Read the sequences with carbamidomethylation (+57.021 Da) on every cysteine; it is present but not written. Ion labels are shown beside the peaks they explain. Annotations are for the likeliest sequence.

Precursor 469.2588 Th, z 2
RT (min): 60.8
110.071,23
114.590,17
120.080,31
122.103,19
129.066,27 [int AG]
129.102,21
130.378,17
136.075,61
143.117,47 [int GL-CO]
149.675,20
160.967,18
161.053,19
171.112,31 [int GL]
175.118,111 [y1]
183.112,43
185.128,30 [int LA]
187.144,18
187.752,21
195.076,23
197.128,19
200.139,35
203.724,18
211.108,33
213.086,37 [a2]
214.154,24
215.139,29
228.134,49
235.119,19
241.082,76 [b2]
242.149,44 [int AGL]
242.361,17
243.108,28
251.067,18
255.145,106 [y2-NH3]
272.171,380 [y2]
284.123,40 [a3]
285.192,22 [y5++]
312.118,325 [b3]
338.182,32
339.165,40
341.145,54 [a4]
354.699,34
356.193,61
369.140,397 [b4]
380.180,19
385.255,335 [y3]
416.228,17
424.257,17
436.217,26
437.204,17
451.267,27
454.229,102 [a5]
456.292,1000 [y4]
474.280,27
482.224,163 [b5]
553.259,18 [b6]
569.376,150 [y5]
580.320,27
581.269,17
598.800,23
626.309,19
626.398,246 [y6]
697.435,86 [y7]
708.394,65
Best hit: [Gln->pyro-Glu]-QEAGLALPR
Assignment confidence: firm
Alternative assignments: none close
Modifications: cyclisation to pyroglutamate on the N-terminus; Mass error: +0.2 ppm; Matched intensity: 78%; Cleavages seen: 7 of 8; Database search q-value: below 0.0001; Protein: Prolyl 3-hydroxylase 3 (P3H3, Q8IVL6); Stretches of unproven order: Q1-E2

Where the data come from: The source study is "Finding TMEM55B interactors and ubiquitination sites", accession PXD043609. Biological source: Homo sapiens. The study asks how the lysosomal protein TMEM55B coordinates cellular responses to oxidative stress. GFP-tagged TMEM55B (wild type or the PPXY-motif mutant P66A) was immunoprecipitated from U2OS cells treated with or without sodium arsenite, and the interactors and ubiquitination sites of TMEM55B were identified by mass spectrometry. Sample conditions: strain: U2OS; material: cells; genotype: overexpression of TMEM55B-GFP; extract: GFP immunoprecipitation, gel bands. The proteins were cleaved with trypsin. The peptide ions were fragmented by HCD; the mass spectrometer was Orbitrap Fusion Lumos.